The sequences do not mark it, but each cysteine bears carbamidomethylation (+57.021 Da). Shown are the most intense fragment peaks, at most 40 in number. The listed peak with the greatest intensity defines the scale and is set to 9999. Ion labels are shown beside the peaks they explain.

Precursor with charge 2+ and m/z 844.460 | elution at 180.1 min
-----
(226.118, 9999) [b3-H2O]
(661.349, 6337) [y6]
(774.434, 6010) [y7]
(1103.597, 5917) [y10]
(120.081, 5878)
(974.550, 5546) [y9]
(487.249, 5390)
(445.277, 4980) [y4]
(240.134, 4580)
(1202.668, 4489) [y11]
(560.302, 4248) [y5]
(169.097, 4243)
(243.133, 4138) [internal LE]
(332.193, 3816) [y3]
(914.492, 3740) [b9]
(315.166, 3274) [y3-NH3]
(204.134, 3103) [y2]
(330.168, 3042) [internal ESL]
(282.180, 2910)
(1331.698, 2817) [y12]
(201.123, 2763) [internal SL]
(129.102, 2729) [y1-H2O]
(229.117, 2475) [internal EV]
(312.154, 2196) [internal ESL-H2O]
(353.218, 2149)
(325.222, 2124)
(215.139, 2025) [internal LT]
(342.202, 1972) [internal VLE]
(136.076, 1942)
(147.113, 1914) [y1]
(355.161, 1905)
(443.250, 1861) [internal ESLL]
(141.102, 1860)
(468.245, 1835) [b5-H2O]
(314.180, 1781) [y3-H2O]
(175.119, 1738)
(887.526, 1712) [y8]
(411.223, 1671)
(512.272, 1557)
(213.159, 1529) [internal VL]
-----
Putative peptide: GSVLEVESLLTDLQGK
Assignment confidence: 0.99
Calculated mass: 1686.9040 Da | Cleavages seen: 12 of 15 | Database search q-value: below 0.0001 | Protein match: Transforming growth factor-beta-induced protein ig-h3 (A0A3Q0KT37) | Position in protein: 597-612 | Organism: Schistosoma mansoni

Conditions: Source species: Schistosoma mansoni. Recorded for this sample: material: male head; time: adult, 45 days after mouse infection; sex: male. The digest was prepared with trypsin.